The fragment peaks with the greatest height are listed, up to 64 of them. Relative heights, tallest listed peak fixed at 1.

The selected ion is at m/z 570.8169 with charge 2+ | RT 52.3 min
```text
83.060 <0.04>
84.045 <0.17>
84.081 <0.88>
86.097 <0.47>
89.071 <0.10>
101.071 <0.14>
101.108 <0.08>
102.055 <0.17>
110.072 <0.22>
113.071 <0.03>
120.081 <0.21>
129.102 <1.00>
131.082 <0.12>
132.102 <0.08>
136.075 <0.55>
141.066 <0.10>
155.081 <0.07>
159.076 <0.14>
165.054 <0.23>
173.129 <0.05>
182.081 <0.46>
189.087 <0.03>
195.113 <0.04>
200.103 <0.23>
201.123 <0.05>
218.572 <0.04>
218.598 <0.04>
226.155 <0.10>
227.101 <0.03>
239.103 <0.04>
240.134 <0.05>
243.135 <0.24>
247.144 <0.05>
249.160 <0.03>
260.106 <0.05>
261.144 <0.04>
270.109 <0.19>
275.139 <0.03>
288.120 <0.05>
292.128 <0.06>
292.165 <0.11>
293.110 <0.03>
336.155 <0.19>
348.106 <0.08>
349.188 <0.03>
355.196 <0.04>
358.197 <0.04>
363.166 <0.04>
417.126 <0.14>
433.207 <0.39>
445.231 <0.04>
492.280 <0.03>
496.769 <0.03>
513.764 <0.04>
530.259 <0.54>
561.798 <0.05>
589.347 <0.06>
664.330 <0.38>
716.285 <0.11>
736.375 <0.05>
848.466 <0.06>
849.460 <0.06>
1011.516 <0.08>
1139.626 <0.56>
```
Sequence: KYIYKSPEL
Conf.: almost certain
Molecular formula: C55H85N11O15 | Monoisotopic mass: 1139.6227 Da | Bonds covered: 5 of 8 | Neutral mass: 1139.619 Da | Order not shown by the fragments: K1-Y2, I3-K5
Labelled peaks:
imm. E-H2O: 84.045
imm. K-NH3: 84.081
imm. L/I: 86.097
a1: 101.108
imm. E: 102.055
y1: 132.102
imm. Y: 136.075
y2-H2O: 243.135
y2: 261.144
b2-NH3: 275.139
b2: 292.165
y3: 358.197
y4: 445.231

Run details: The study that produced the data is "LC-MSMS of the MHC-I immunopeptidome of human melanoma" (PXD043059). In terms of species, the sample is from Homo sapiens. Recorded for this sample: extract: MHC class I immunoprecipitated peptides. Digestion: none; peptides measured without protease treatment. Instrument | orbitrap.